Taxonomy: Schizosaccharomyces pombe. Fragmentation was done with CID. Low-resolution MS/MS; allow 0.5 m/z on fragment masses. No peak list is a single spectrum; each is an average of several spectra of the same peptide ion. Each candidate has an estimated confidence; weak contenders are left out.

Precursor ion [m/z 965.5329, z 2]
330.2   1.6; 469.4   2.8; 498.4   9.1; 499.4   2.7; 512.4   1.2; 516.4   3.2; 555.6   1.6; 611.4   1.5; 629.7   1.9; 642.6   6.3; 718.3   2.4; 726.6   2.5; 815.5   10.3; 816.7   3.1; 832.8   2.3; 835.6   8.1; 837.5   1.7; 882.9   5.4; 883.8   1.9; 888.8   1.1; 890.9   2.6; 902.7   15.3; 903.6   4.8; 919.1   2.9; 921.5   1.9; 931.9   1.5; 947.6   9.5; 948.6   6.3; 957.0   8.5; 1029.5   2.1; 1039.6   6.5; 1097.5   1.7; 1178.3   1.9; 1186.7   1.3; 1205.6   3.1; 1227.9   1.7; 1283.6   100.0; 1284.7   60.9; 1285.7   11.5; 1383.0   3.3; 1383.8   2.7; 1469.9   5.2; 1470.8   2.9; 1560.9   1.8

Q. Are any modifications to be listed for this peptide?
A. No, none to report.

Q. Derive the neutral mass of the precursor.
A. The value is 1929.051 Da, the product of (m/z − 1.00728) and 2.

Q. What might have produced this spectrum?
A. FLSISVPFHSPYLAPVR
Confidence: 99%

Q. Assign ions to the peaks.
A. y_6 at 718.3, y_7 at 815.5, y_8 at 902.7, y_9 at 1039.6, y_11 at 1283.6, y_11++ at 642.6, y_12 at 1383.0, y_13 at 1469.9, y_15++ at 835.6, b_3-H2O at 330.2, y_8 13C at 903.6, y_11 13C at 1284.7, y_12 13C at 1383.8

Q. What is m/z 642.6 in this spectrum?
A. The peak at m/z 642.6 is y_11++: the last 11 residues (PFHSPYLAPVR), charge 2+.

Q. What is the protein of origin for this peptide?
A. Fatty acid synthase subunit beta (fas1, Q9UUG0), residues 415 to 431.